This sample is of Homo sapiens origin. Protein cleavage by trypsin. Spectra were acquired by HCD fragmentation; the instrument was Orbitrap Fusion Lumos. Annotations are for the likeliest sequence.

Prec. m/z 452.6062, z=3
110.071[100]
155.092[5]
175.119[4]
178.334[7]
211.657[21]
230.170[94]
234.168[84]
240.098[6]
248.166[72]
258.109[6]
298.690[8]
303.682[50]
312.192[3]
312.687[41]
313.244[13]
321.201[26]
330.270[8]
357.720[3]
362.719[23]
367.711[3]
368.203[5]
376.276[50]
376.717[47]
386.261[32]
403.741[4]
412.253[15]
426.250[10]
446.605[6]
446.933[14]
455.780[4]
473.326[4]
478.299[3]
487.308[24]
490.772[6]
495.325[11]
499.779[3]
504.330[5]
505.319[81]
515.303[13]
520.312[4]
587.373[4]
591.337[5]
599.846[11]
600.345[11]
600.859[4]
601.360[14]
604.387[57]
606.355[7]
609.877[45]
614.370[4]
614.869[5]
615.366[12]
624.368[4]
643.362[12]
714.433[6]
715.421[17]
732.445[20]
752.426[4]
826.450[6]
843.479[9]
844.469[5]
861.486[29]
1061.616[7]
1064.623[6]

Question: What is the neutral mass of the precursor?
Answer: 1354.797 Da, which is the difference m/z − 1.00728 multiplied by 3.

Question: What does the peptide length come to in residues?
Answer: The peptide is 7 residues long.

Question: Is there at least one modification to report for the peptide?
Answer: Yes, record a TMT 6/10/11-plex tag on K2 and a TMT 6/10/11-plex tag on K7.

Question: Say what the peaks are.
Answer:
| m/z | ion |
|---|---|
| 376.276 | y1 |
| 505.319 | y2 |
| 604.387 | y3 |
| 732.445 | y4 |
| 861.486 | y5 |
| 609.877 | y6²⁺ |
| 495.325 | b2 |
| 248.166 | b2²⁺ |
| 624.368 | b3 |
| 312.687 | b3²⁺ |
| 752.426 | b4 |
| 376.717 | b4²⁺ |
| 426.250 | b5²⁺ |
| 490.772 | b6²⁺ |
| 487.308 | y2-H2O |
| 714.433 | y4-H2O |
| 715.421 | y4-NH3 |
| 357.720 | y4-H2O²⁺ |
| 843.479 | y5-H2O |
| 844.469 | y5-NH3 |
| 601.360 | y6-NH3²⁺ |
| 478.299 | b2-NH3 |
| 606.355 | b3-H2O |
| 303.682 | b3-H2O²⁺ |
| 367.711 | b4-H2O²⁺ |
| 368.203 | b4-NH3²⁺ |
| 446.605 | parent-H2O³⁺ |
| 446.933 | parent-NH3³⁺ |
| 240.098 | int. EQ-H2O |
| 258.109 | int. EQ |
| 615.366 | int. K[TMT6plex]EQ |
| 110.071 | imm(H) |
| 230.170 | intact tag |

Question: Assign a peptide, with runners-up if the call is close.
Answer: HK[TMT6plex]EQVEK[TMT6plex]
Probability correct: 99%

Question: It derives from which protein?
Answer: ELKS/Rab6-interacting/CAST family member 1 (ERC1, Q8IUD2), residues 798 to 804.

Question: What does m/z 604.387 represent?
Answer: m/z 604.387 corresponds to y3, i.e. the last 3 residues (VEK), charge 1+.

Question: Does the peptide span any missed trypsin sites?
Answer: The chain stayed uncut after K2, which makes 1.

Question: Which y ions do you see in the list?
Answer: y1, y2, y3, y4, y5 and y6.